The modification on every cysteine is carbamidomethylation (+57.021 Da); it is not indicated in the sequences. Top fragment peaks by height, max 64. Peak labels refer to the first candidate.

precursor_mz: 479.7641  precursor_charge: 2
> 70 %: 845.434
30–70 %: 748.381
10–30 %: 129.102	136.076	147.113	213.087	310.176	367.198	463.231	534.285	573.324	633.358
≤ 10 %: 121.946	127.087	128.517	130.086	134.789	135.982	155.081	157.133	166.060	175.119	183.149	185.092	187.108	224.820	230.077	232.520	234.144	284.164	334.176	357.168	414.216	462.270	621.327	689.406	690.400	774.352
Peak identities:
147.11 → y1
234.14 → y2
534.29 → y6
633.36 → y7
748.38 → y8
845.43 → y9
129.10 → y1-H2O
130.09 → y1-NH3
414.22 → y9-H2O^2+
183.15 → a2
185.09 → PD-CO internal
187.11 → SV internal
213.09 → PD internal
ID: LPDVGGSVSK 0.99
Mods: none
Chemical formula: C41H71N11O15
Calculated monoisotopic mass: 957.5131 Da
Cleavages seen: 6 of 9
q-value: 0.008
Source protein: Translation initiation factor eIF2B subunit gamma (LOC113502516, A0A7E5WIE9)
Location: 20-29
Species: Trichoplusia ni
Neutral mass: 957.514 Da

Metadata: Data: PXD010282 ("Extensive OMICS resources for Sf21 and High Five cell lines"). Species listed for the study: Spodoptera frugiperda and Trichoplusia ni. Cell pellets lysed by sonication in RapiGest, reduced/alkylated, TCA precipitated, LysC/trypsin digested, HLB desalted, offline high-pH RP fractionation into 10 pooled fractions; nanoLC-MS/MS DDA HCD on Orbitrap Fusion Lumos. Sample details: strain: High Five; material: cells; extract: tryptic peptides, high pH reversed-phase prefractionated; method: MaxQuant Andromeda peak list, HCD FTMS. Protein digestion was performed with trypsin. Processing: isotope clusters collapsed and converted to charge 1; other peaks left as measured.